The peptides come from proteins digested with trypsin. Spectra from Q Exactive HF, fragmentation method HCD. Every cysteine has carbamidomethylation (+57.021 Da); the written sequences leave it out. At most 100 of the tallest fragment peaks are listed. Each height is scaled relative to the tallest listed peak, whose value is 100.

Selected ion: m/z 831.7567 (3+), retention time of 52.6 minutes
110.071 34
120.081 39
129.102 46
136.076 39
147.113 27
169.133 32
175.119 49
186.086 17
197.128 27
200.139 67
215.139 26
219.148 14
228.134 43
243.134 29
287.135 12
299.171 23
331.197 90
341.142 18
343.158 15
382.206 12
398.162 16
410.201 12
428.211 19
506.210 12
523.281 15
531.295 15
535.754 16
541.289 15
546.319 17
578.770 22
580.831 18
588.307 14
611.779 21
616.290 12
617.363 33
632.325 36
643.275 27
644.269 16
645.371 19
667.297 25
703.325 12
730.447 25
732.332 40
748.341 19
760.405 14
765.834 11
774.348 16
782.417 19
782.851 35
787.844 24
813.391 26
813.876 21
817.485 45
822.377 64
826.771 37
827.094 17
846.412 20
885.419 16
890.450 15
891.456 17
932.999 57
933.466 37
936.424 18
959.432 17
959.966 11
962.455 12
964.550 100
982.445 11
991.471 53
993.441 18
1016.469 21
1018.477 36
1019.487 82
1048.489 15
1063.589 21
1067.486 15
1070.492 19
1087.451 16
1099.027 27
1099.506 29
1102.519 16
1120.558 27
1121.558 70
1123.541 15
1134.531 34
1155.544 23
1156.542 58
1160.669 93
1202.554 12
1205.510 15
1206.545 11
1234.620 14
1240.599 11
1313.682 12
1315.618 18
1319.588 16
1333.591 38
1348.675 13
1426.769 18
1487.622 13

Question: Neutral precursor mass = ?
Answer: It is 2492.248 Da, since (m/z − 1.00728) × 3 gives that value.

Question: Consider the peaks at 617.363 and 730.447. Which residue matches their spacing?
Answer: For a gap of 113.084, the match is leucine or isoleucine (L/I), with residue mass 113.084.

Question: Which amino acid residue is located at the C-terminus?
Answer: K (lysine).

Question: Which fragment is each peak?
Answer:
147.113: y1+
546.319: y5+
617.363: y6+
730.447: y7+
817.485: y8+
964.550: y9+
1160.669: y11+
580.831: y11++
748.341: b6+
936.424: b8+
993.441: b9+
1205.510: b11+
1333.591: b12+
667.297: b12++
1123.541: b21++
129.102: y1-H2O+
219.148: a2+
299.171: internal AQV
341.142: internal PDQ
343.158: internal STGP
120.081: imm. F

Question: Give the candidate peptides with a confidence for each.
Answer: VFKEDESTGPDQPVFSLAAQVTK [almost certain, 99%]

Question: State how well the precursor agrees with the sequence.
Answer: The expected m/z is 831.7551, making the error +1.9 ppm.

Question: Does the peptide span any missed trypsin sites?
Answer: 1, C-terminal to K3.